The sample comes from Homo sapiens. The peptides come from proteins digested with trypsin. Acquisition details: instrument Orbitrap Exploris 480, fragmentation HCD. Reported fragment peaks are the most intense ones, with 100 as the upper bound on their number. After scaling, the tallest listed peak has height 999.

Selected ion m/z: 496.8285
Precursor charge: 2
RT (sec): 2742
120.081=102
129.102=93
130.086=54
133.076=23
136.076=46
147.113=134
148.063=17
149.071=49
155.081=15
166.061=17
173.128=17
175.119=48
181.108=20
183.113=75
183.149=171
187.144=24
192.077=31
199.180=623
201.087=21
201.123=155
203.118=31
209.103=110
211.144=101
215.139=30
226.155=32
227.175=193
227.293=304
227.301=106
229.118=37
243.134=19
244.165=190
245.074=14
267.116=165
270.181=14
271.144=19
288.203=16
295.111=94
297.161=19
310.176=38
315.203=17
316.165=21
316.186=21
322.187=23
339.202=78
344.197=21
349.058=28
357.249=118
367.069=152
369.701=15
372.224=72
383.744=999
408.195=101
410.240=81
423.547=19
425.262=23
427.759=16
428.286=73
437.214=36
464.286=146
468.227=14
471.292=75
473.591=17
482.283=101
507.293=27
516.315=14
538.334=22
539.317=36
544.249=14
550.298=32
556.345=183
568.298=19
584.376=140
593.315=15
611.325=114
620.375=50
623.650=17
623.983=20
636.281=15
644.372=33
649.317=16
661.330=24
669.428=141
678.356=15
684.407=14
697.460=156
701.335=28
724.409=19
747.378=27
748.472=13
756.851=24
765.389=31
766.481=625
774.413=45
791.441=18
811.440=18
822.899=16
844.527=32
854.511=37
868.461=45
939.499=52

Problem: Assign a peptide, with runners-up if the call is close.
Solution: LIPLQAPLK, probability 95% or LIPLQALPK, probability 5%
These differ by one swap of neighbours.

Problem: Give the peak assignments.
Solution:
  129.102 y1-H2O
  130.086 y1-NH3
  147.113 y1
  183.149 internal IP-CO
  199.180 a2
  211.144 internal IP
  227.175 b2
  339.202 internal PLQ
  357.249 y3
  383.744 y7++
  410.240 internal PLQA
  428.286 y4
  507.293 internal PLQAP
  539.317 y5-NH3
  556.345 y5
  620.375 internal PLQAPL
  669.428 y6
  766.481 y7

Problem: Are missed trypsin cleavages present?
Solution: No missed sites.

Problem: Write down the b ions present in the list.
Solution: b2.

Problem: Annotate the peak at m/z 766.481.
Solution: Ion y7 is the peak at m/z 766.481: the last 7 residues (PLQAPLK), charge 1+.

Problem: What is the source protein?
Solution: Phospholipid transfer protein (PLTP, P55058), residues 407 to 415.